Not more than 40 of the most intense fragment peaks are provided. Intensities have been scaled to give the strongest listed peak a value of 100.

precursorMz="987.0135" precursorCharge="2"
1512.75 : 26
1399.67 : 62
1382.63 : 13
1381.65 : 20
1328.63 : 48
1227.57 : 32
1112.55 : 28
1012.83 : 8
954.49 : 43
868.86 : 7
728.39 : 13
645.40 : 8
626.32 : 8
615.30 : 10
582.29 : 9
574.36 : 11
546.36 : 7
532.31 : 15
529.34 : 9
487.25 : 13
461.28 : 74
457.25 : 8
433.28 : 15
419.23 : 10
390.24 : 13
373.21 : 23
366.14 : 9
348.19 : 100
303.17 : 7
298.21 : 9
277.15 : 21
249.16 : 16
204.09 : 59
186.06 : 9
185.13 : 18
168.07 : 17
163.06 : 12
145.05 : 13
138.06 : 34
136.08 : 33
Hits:
1. ALYLIATN[Deamidated]GTPELQNPEK (confidence 99%)
PTMs: deamidation on N8
Elemental formula: C88H141N21O30
Mass error: -1.5 ppm
Peak assignments:
m/z 136.08: immonium Y
m/z 185.13: b2
m/z 249.16: internal-LY-28
m/z 277.15: internal-LY
m/z 298.21: internal-LIA
m/z 348.19: b3
m/z 373.21: y3
m/z 390.24: internal-LYL
m/z 433.28: a4
m/z 461.28: b4
m/z 487.25: y4
m/z 546.36: a5
m/z 574.36: b5
m/z 582.29: internal-PELQN
m/z 615.30: y5
m/z 645.40: b6
m/z 728.39: y6
m/z 954.49: y8
m/z 1112.55: y10
m/z 1227.57: y11
m/z 1328.63: y12
m/z 1381.65: y13-18
m/z 1382.63: y13-17
m/z 1399.67: y13
m/z 1512.75: y14

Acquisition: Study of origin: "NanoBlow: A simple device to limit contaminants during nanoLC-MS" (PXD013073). The sample comes from Mus musculus. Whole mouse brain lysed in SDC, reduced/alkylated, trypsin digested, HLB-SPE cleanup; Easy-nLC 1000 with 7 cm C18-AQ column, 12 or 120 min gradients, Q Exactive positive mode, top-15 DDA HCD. Digestion enzyme: trypsin. The instrument in this experiment was Q Exactive; ions were fragmented by HCD.